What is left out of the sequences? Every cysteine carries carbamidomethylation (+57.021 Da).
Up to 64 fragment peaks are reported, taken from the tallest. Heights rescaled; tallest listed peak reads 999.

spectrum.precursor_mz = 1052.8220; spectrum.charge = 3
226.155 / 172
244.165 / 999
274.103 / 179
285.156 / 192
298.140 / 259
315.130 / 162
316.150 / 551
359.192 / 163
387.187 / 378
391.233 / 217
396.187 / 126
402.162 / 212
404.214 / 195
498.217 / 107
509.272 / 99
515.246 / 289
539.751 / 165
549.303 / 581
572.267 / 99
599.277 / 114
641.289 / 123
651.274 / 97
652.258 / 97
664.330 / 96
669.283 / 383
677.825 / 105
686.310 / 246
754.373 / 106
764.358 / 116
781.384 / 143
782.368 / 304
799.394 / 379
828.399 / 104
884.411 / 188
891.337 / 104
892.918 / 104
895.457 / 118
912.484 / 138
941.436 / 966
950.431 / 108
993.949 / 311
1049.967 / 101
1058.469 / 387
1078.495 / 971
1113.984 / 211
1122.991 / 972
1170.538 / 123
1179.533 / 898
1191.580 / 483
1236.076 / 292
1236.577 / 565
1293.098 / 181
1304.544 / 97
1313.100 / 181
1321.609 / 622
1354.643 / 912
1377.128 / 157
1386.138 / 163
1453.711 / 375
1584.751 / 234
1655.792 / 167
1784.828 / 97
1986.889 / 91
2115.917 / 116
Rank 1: LSDAQGNLIEESDEAMVYLHGGYDGTFPK [99%]
PTMs: none
Formula: C138H206N34O49S
Calculated mass: 3155.4394 Da
Explained intensity: 91%
Ions assigned: y2-H2O (226.16) | y2 (244.17) | internal-SDA (274.10) | internal-GNL (285.16) | b3-H2O (298.14) | internal-DAQ (315.13) | b3 (316.15) | a4 (359.19) | b4 (387.19) | y3 (391.23) | internal-SDAQ (402.16) | b5-NH3 (498.22) | b5 (515.25) | y10(2+) (539.75) | y5 (549.30) | b6 (572.27) | y6 (664.33) | b7-NH3 (669.28) | y12(2+) (677.83) | b7 (686.31) | b8-H2O (781.38) | b8-NH3 (782.37) | b8 (799.39) | y15(2+) (828.40) | y8 (884.41) | y16(2+) (892.92) | b9-NH3 (895.46) | b9 (912.48) | y9 (941.44) | y17(2+) (950.43) | y18(2+) (993.95) | y19(2+) (1058.47) | y10 (1078.50) | y20-H2O(2+) (1113.98) | y20(2+) (1122.99) | y21-H2O(2+) (1170.54) | y21(2+) (1179.53) | y11 (1191.58) | y22(2+) (1236.08) | y22(2+) M+1 (1236.58) | y23(2+) (1293.10) | y24-NH3(2+) (1313.10) | y24(2+) (1321.61) | y12 (1354.64) | y25-NH3(2+) (1377.13) | y13 (1453.71) | y14 (1584.75) | y15 (1655.79) | y16 (1784.83) | y18 (1986.89) | y19 (2115.92)

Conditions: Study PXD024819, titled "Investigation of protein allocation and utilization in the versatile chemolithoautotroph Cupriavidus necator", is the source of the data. The sample analysed here came from Cupriavidus necator H16. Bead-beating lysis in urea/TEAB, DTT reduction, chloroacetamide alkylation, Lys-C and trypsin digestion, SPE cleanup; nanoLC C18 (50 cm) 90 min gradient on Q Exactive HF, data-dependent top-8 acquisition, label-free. Peptides were generated by digestion with trypsin. Tandem mass spectra were obtained on Q Exactive HF by means of HCD fragmentation.